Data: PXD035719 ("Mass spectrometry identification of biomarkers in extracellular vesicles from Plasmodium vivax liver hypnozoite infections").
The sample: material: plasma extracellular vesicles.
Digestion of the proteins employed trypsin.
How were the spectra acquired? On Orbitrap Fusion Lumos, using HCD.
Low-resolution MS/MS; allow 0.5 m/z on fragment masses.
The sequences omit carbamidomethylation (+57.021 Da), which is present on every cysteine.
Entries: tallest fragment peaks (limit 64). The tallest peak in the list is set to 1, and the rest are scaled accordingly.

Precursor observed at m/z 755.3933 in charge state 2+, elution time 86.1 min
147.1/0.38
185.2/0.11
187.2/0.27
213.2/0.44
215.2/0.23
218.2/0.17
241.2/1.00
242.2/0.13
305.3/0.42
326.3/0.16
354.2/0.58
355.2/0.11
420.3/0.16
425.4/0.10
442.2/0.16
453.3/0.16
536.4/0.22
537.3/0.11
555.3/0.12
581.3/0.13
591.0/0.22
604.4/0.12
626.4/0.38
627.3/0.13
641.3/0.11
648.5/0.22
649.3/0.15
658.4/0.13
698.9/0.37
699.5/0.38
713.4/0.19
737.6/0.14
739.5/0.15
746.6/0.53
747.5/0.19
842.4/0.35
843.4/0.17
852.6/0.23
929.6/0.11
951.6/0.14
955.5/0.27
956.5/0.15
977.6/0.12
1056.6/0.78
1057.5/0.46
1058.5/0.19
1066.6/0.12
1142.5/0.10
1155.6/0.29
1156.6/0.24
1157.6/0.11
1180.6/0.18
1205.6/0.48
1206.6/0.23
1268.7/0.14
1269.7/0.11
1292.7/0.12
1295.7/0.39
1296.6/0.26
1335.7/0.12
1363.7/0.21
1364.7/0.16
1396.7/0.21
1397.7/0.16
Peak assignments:
  147.1 y1 +K
  218.2 y2 +A
  305.3 y3 +S
  442.2 y4 +D(+21.98)
  555.3 y5 +I
  626.4 y6 +A
  739.5 y7 +I
  852.6 y8 +L
  951.6 y9 +V
  1066.6 y10 +D
  1180.6 y11 +N
  591.0 y11++
  1295.7 y12 +D
  648.5 y12++
  1396.7 y13 +T
  698.9 y13++
  215.2 b2 +IT
  658.4 b6
  955.5 b9 +LIA
  1205.6 b11 +ID(+21.98)
  1292.7 b12 +S
  1363.7 b13 +A
  641.3 b6-NH3
  187.2 a2
  1335.7 a13
  746.6 p-H2O++
  627.3 y6 M+1
  956.5 b9 M+1
  1206.6 b11 M+1
  1296.6 y12 M+1
  1364.7 b13 M+1
  1397.7 y13 M+1
Top candidate: ITDNDVLIAIDSAK, carrying a sodium ion in place of a proton (+21.982 Da) at an undetermined site, 0.90